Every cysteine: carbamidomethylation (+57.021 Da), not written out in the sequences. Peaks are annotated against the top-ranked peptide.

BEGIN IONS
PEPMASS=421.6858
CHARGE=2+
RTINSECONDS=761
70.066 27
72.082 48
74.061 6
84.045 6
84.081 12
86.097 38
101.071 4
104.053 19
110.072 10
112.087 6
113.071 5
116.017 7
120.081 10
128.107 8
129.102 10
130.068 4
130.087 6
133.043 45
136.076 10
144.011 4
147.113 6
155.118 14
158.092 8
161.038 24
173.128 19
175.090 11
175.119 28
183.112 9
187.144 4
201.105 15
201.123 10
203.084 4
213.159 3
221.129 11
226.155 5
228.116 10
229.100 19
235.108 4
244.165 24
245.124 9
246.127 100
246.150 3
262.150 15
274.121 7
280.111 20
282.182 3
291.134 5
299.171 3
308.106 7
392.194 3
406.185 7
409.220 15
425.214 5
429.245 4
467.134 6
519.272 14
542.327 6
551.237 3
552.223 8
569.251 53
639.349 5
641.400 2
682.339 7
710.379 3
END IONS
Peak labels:
147.11  y1 +K
569.25  y5
682.34  y6 +I
274.12  b2 +CI
552.22  b4 +DY
129.10  y1-H2O
130.09  y1-NH3
551.24  y5-H2O
133.04  a1
246.13  a2
84.08  imm K-NH3
86.10  imm L/I
136.08  imm Y
Peptide call: CIDYGSK
Conf.: possible

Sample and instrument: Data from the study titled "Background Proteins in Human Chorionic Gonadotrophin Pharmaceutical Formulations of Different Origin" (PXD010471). Species of origin: Homo sapiens. Formulations dissolved in 50 mM TEAB, reduced with DTT, alkylated with iodoacetamide, trypsin-digested overnight; LC-MS/MS on a Q Exactive. Enzyme used for proteolysis: trypsin. Instrument used: Q Exactive. Fragmentation used: HCD.